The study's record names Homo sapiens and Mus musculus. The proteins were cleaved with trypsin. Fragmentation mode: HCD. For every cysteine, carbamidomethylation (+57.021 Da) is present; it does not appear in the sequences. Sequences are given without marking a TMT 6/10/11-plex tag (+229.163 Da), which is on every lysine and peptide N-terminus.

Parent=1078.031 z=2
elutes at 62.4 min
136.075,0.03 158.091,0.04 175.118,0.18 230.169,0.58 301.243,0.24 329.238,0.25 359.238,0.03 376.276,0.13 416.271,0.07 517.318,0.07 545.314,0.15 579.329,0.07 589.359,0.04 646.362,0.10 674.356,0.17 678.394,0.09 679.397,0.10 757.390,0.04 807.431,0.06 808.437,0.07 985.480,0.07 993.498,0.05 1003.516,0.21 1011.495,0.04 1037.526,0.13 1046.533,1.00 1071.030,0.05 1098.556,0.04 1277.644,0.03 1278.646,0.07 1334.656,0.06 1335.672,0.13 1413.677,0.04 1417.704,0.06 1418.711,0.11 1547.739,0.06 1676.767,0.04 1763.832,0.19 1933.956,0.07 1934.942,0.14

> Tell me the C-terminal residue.
R = arginine.

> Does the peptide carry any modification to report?
Yes, modified as follows: oxidation on M5.

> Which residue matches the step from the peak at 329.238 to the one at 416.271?
The peaks are 87.033 apart, matching serine (S) with residue mass 87.032.

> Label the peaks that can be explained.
[(230.17, "cleaved tag"), (329.24, "b1"), (301.24, "a1"), (175.12, "y1"), (674.36, "b4"), (545.31, "b3"), (646.36, "a4"), (678.39, "y6"), (416.27, "b2"), (579.33, "y5"), (985.48, "b8-CH4SO"), (517.32, "a3"), (807.43, "y7"), (1334.66, "y13"), (1417.70, "y14-CH4SO"), (993.50, "y9"), (757.39, "b5-CH4SO"), (1098.56, "b9-CH4SO"), (158.09, "y1-NH3"), (1277.64, "y12"), (136.08, "Y immonium"), (359.24, "y3")]

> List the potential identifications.
VSEEM(+15.99)GGNLGEEVGYAIR
Conf.: almost certain

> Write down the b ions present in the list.
b1, b2, b3 and b4.